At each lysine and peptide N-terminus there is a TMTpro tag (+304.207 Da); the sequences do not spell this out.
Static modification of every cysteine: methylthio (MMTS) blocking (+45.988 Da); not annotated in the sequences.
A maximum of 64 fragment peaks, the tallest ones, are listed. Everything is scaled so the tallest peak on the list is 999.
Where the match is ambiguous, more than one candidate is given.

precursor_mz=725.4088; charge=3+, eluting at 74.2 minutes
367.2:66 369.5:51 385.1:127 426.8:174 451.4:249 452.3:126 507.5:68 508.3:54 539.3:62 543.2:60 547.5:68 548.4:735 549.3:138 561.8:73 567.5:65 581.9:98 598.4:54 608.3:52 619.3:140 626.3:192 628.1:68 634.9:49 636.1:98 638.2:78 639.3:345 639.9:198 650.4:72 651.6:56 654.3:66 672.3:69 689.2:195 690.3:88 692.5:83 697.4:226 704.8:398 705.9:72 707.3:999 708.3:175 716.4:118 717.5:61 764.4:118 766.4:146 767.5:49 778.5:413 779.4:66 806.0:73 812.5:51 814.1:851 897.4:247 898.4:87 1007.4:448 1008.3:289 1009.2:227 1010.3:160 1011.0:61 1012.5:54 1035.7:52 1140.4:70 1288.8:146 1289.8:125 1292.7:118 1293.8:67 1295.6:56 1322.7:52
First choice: KDYFDMFAPK - 0.99
Error: -0.8 ppm
Intensity explained: 41%
Bond coverage: 7 of 9
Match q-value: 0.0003
From protein: Paxillin (PXN, P49023)
Location: 466-475
Taxon: Homo sapiens
Precursor neutral mass: 2173.205 Da
Stretches of unproven order: K1-D2, Y3-F4
Matched peaks: 426.8 is b2^2, 451.4 is y1, 548.4 is y2, 549.3 is y2+i, 581.9 is b4^2, 619.3 is y3, 639.3 is b5^2, 704.8 is b6^2, 766.4 is y4, 767.5 is y4+i, 778.5 is b7^2, 814.1 is b8^2, 897.4 is y5, 898.4 is y5+i, 1012.5 is y6, 1322.7 is y8

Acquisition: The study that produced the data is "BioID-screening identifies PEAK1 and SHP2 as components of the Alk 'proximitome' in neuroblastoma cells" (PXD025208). The sample analysed here came from Homo sapiens. The sample: strain: neuroblastoma cell line expressing inducible ALK-BirA*; material: cells; extract: streptavidin pull-down of biotinylated proteins. Cleavage enzyme: trypsin. Data were collected with CID fragmentation on Orbitrap Fusion Lumos. Fragment tolerance: 0.5 m/z.